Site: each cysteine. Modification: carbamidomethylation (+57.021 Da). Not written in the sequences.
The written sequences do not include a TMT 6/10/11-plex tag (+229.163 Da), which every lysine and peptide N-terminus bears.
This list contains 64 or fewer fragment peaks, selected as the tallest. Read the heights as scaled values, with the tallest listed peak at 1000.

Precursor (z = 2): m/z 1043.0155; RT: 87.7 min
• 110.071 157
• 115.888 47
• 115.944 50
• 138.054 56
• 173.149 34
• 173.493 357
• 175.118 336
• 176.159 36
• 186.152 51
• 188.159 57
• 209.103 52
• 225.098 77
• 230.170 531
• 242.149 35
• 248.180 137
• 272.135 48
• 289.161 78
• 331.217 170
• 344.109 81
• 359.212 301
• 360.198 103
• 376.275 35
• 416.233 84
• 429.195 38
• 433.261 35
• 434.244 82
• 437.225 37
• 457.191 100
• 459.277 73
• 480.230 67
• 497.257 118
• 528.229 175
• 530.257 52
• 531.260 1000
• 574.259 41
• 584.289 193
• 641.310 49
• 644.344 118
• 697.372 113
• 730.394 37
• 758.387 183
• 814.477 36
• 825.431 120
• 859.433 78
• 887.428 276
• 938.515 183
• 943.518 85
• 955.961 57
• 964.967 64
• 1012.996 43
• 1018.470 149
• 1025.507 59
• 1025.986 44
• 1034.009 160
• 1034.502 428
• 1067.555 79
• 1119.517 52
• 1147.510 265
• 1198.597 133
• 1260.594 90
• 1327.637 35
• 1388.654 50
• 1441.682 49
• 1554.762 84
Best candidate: EGDLNEMEIQLSHANR, 0.99
Modifications: only the fixed ones
Chemical formula: C83[13C]4H142N25[15N]O31S
Intensity explained: 76%
Cleavages seen: 15 of 15
Neutral mass: 2084.016 Da
Order not fixed by the main ion series: none
Annotation: 175.118 y1; 289.161 y2; 360.198 y3; 497.257 y4; 584.289 y5; 697.372 y6; 825.431 y7; 938.515 y8; 1067.555 y9; 1198.597 y10; 1327.637 y11; 1441.682 y12; 1554.762 y13; 359.212 b1; 416.233 b2; 531.260 b3; 644.344 b4; 758.387 b5; 887.428 b6; 1018.470 b7; 1147.510 b8; 1260.594 b9; 1388.654 b10; 955.961 b15^2; 272.135 y2-17; 480.230 y4-17; 331.217 a1; 730.394 a5; 859.433 a6; 1119.517 a8; 1034.009 precursor-18^2; 1034.502 precursor-17^2; 209.103 internal HA; 225.098 internal SH; 242.149 internal IQ; 110.071 H immonium; 230.170 whole tag

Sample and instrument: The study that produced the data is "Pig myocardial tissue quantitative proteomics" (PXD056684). Species: Sus scrofa domesticus. Experimental condition: strain: Large White; material: myocardial tissue. Proteins were digested with trypsin. Note that the data were acquired on Orbitrap Fusion with HCD fragmentation.